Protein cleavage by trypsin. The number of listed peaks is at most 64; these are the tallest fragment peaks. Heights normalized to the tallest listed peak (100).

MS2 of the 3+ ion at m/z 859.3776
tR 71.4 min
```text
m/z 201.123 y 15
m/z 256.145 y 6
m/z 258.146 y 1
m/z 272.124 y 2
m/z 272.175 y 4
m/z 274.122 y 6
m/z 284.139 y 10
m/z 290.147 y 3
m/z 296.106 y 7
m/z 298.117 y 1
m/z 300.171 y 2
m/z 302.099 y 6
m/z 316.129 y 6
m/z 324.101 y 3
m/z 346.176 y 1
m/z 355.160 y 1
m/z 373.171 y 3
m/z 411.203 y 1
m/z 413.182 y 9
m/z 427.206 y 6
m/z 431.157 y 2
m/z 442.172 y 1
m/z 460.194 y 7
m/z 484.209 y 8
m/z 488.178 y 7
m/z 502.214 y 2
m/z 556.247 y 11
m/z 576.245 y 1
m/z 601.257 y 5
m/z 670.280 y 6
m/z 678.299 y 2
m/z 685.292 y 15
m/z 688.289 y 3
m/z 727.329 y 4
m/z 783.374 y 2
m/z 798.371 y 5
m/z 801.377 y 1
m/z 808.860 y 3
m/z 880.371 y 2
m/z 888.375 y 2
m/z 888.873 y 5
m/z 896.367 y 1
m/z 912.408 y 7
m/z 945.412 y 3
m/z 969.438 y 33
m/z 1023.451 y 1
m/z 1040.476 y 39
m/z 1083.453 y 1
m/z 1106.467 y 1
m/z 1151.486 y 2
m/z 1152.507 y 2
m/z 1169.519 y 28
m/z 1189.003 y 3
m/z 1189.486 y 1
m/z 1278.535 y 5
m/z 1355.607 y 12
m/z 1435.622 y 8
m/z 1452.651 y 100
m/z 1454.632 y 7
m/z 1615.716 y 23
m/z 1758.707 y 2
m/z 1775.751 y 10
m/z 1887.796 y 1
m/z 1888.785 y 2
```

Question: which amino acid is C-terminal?
Residue: arginine (R).

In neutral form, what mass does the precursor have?
First m/z − 1.00728, then × 3: 2575.111 Da.

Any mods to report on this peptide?
Yes, report carbamidomethylation on C8.

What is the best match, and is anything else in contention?
TVGDEWIC[Carbamidomethyl]YPWEAGNIEEHDR
Reliability: 0.99
Alternative assignments: none found

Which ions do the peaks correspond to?
| m/z | ion |
|---|---|
| 201.123 | b2 |
| 256.145 | internal PW-CO |
| 258.146 | b3 |
| 272.124 | internal VGD |
| 272.175 | internal WI-CO |
| 274.122 | internal IC[Carbamidomethyl] |
| 284.139 | internal PW |
| 290.147 | y2 |
| 296.106 | internal C[Carbamidomethyl]Y-CO |
| 298.117 | internal EW-H2O |
| 300.171 | internal WI |
| 302.099 | internal GDE |
| 316.129 | internal EW |
| 324.101 | internal C[Carbamidomethyl]Y |
| 355.160 | b4-H2O |
| 373.171 | b4 |
| 413.182 | internal PWE |
| 427.206 | y3 |
| 431.157 | internal DEW |
| 484.209 | b5-H2O |
| 488.178 | internal GDEW |
| 502.214 | b5 |
| 556.247 | y4 |
| 576.245 | internal YPWE |
| 670.280 | b6-H2O |
| 678.299 | y11^2 |
| 685.292 | y5 |
| 688.289 | b6 |
| 783.374 | b7-H2O |
| 798.371 | y6 |
| 801.377 | b7 |
| 888.375 | y14^2 |
| 912.408 | y7 |
| 969.438 | y8 |
| 1023.451 | y9-NH3 |
| 1040.476 | y9 |
| 1106.467 | b9-H2O |
| 1152.507 | y10-NH3 |
| 1169.519 | y10 |
| 1355.607 | y11 |
| 1435.622 | y12-NH3 |
| 1452.651 | y12 |
| 1615.716 | y13 |
| 1758.707 | y14-NH3 |
| 1775.751 | y14 |

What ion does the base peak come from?
Ion y12 is the peak at m/z 1452.651: the last 12 residues (PWEAGNIEEHDR), charge 1+.

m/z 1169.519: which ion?
m/z: 1169.519 | Ion: y10 | Description: the last 10 residues (EAGNIEEHDR), charge 1+